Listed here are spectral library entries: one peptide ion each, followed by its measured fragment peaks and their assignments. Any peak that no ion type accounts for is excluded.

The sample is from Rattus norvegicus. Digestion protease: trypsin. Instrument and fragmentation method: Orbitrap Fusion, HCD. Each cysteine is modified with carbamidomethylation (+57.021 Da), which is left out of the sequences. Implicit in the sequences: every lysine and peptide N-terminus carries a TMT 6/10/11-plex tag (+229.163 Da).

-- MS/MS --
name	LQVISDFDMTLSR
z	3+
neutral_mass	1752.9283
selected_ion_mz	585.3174
471.31 | 100.0 (b2)
230.17 | 80.4 (tag ion)
120.08 | 67.6 (Imm-F)
570.38 | 65.4 (b3)
343.25 | 55.7 (b1)
607.32 | 32.8 (y5)
722.35 | 24.8 (y6)
1071.48 | 24.5 (y9)
542.39 | 22.9 (a3)
315.26 | 19.9 (a1)
175.12 | 19.8 (y1)
885.53 | 17.9 (b6)
869.42 | 16.8 (y7)
476.28 | 16.0 (y4)
443.32 | 13.8 (a2)
683.47 | 10.3 (b4)
245.12 | 8.6 (y2-NH3)
Estimated confidence: 0.99

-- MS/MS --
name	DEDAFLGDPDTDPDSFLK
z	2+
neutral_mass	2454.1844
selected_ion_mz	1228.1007
589.27 | 100.0 (b3)
230.17 | 53.0 (tag ion)
660.30 | 37.7 (b4)
376.28 | 28.8 (y1)
807.37 | 22.8 (b5)
1092.51 | 22.6 (b8)
935.54 | 22.2 (y6)
474.24 | 19.9 (b2)
723.46 | 16.8 (y4)
779.38 | 16.8 (a5)
345.20 | 15.1 (b1)
429.16 | 14.4 (DPDT internal)
489.36 | 10.3 (y2)
446.25 | 9.0 (a2)
300.12 | 7.9 (PDS internal)
213.09 | 7.1 (DP internal)
120.08 | 4.2 (Imm-F)
Estimated confidence: 0.99

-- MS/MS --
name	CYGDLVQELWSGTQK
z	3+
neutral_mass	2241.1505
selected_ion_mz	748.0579
725.31 | 100.0 (b4)
838.40 | 81.9 (b5)
230.17 | 46.4 (tag ion)
376.28 | 46.1 (y1)
937.46 | 43.5 (b6)
159.09 | 31.6 (Imm-W)
662.40 | 30.9 (y4)
1194.57 | 19.4 (b8)
935.52 | 17.7 (y6)
504.33 | 17.2 (y2)
258.11 | 16.7 (QE internal)
390.20 | 12.2 (b1)
1065.52 | 11.8 (b7)
605.38 | 11.3 (y3)
487.31 | 7.6 (y2-NH3)
240.10 | 6.8 (QE-H2O internal)
731.42 | 6.6 (y5-H2O)
909.47 | 5.9 (a6)
644.39 | 5.9 (y4-H2O)
228.13 | 5.8 (VQ internal)
230.11 | 5.2 (TQ internal)
810.40 | 5.1 (a5)
553.26 | 5.0 (b2)
610.29 | 4.8 (b3)
136.08 | 4.6 (Imm-Y)
1307.65 | 4.4 (b9)
357.18 | 3.9 (VQE internal)
1166.57 | 3.9 (a8)
212.10 | 3.7 (TQ-H2O internal)
362.21 | 3.1 (a1)
525.27 | 2.7 (a2)
917.50 | 2.6 (y6-H2O)
300.17 | 2.5 (LW internal)
486.32 | 2.0 (y2-H2O)
1048.60 | 1.9 (y7)
Estimated confidence: 0.99